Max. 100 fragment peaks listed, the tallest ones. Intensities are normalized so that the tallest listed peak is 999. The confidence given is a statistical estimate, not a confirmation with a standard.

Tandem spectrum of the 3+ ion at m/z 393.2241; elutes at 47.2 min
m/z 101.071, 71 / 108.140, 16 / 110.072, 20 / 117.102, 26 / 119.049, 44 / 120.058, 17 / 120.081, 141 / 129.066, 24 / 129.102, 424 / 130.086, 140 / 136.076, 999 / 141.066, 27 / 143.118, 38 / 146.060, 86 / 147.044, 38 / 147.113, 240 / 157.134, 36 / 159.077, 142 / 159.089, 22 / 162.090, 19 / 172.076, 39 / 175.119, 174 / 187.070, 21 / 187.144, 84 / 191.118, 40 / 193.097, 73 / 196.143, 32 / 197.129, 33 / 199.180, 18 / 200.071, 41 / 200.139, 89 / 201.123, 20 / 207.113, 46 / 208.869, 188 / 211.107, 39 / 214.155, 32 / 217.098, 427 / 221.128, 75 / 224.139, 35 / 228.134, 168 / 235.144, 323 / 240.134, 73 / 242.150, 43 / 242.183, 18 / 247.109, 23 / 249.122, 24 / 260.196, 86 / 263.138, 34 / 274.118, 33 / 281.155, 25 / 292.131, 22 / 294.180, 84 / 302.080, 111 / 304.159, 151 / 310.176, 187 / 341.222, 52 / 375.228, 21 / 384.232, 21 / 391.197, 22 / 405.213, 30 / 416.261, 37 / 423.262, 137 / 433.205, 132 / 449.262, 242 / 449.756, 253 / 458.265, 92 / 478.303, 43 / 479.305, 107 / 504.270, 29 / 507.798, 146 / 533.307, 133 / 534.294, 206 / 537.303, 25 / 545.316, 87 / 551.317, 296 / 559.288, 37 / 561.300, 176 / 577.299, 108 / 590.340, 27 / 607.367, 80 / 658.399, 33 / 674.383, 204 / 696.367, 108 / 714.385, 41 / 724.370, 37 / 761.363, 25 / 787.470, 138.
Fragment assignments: 101.071 [immonium Q]; 136.076 [immonium Y]; 175.119 [y1]; 235.144 [a2]; 263.138 [b2]; 281.155 [y4++]; 304.159 [y2]; 391.197 [b3]; 433.205 [y3]; 449.262 [y7-H2O++]; 449.756 [y7-NH3++]; 458.265 [y7++]; 507.798 [y8++]; 561.300 [y4]; 674.383 [y5]; 787.470 [y6]
Proposed sequence: YVQLIKEER (99%)
PTMs: none
Monoisotopic mass: 1176.6503 Da
Precursor error: +0.2 ppm
Matched intensity: 37%
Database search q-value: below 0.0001
Protein's organism: Liquorilactobacillus hordei
Residues whose order the peaks leave open: none

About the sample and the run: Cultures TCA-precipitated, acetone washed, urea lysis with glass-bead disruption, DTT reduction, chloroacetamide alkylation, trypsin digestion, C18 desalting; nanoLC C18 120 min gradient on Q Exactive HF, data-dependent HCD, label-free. Conditions of this sample: organism: Liquorilactobacillus hordei; strain: TMW 1.1822; material: whole culture cells; treatment: none (single culture); time: 10 hour; medium: water kefir medium. The enzyme used for digestion was trypsin. Acquisition details: instrument Q Exactive HF, fragmentation HCD.